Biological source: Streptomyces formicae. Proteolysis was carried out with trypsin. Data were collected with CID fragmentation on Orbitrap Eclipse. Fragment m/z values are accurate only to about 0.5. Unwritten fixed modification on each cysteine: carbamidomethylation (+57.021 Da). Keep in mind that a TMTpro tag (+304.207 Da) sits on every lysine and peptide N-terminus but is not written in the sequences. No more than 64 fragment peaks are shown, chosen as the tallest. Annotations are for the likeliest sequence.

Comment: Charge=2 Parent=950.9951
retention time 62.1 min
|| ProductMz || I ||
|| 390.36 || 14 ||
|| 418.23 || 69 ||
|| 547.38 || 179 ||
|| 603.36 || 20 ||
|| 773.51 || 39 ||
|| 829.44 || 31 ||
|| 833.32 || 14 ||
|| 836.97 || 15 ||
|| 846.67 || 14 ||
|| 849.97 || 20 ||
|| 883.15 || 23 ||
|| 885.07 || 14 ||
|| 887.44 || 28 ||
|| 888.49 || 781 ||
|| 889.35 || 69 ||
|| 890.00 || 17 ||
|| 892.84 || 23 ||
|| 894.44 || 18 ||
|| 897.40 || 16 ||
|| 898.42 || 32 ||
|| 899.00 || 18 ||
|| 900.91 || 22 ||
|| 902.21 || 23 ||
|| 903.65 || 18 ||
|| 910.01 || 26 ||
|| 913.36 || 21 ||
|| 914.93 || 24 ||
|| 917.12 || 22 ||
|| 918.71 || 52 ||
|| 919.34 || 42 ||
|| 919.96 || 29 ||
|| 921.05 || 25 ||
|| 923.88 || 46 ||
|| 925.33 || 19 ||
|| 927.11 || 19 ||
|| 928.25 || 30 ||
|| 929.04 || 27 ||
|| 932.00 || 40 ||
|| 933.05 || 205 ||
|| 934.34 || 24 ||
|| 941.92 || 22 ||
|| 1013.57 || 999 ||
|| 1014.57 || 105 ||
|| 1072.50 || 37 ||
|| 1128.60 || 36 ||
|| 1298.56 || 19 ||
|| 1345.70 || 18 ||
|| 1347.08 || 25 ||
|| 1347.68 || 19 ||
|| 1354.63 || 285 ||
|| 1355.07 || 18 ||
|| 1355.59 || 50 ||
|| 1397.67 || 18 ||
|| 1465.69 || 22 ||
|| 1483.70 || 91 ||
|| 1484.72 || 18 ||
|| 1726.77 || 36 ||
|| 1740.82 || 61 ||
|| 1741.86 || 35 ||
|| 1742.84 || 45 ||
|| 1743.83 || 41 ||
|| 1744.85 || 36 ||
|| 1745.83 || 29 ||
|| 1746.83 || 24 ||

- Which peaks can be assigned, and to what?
  603.36: y5, 829.44: y7 +PE, 1013.57: y9 +PS, 1128.60: y10 +D, 1354.63: y12 +PE, 1483.70: y13 +E, 418.23: b1 +L, 547.38: b2 +E, 773.51: b4 +PE, 888.49: b5 +D, 1072.50: b7 +PS, 1726.77: b13, 898.42: y8-H2O, 1465.69: y13-H2O, 390.36: a1, 941.92: prec-H2O²⁺, 889.35: b5+i, 1014.57: y9+i, 1484.72: y13+i

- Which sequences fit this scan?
  LEPEDPSPEVTVER, 0.99

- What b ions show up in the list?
  b1, b2, b4, b5, b7 and b13.

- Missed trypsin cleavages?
  Missed sites: 0.